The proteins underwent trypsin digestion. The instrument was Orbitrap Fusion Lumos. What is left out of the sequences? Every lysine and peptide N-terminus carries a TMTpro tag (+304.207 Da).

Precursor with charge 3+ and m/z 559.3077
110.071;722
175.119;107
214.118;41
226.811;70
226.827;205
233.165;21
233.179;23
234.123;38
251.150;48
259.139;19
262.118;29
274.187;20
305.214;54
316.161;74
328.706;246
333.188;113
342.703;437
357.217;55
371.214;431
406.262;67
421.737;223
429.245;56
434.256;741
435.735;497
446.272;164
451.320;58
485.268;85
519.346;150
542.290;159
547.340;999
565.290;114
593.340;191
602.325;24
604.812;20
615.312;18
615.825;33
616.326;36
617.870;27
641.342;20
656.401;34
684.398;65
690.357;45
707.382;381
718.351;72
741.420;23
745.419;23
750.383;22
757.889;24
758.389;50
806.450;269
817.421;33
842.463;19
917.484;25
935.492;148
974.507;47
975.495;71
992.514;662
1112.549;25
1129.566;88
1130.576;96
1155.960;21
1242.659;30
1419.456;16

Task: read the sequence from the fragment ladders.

The precursor's neutral mass is 1674.901 Da, given m/z 559.3077 and charge 3+.

y-ion series, C-terminus onward, starting at 19.018 (water plus a proton):
y1 175.119: +156.101 = R
y3 333.188: +158.069 = a gap that could be A + S, or G + T
y4 446.272: +113.084 = L/I
y5 593.340: +147.068 = F
y6 707.382: +114.042 = N
y7 806.450: +99.068 = V
y8 935.492: +129.042 = E
y9 992.514: +57.022 = G
y10 1129.566: +137.052 = H
y11 1242.659: +113.093 = L/I
Step from the last y ion to MH+: 433.25 = E with the terminal +304.21

b ladder as read from the N-terminus, with a proton (1.007) as the base:
b1 434.256: +433.249 = E with the terminal +304.21
b2 547.340: +113.084 = L/I
b3 684.398: +137.058 = H
b4 741.420: +57.022 = G

These singly charged ions give only part of the sequence: ELHGEVNFL{158.069}R. Each L may be isoleucine.

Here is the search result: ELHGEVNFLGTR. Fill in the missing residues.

GT weighs 158.069, for the gap of 158.069.
The peptide's calculated mass is 1674.901 Da.

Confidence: very high
Fragment matches: 175.119 y1; 333.188 y3; 446.272 y4; 593.340 y5; 707.382 y6; 806.450 y7; 935.492 y8; 992.514 y9; 1129.566 y10; 565.290 y10^2; 1242.659 y11; 434.256 b1; 547.340 b2; 684.398 b3; 342.703 b3^2; 741.420 b4; 371.214 b4^2; 435.735 b5^2; 485.268 b6^2; 542.290 b7^2; 615.825 b8^2; 259.139 y2-17; 316.161 y3-17; 429.245 y4-17; 690.357 y6-17; 917.484 y8-18; 974.507 y9-18; 975.495 y9-17; 1112.549 y10-17; 406.262 a1; 519.346 a2; 656.401 a3; 214.118 internal VN; 234.123 internal NF-28; 251.150 internal LH; 262.118 internal NF; 110.071 H immonium; 305.214 cleaved tag; 616.326 b8^2 iso1; 1130.576 y10 iso1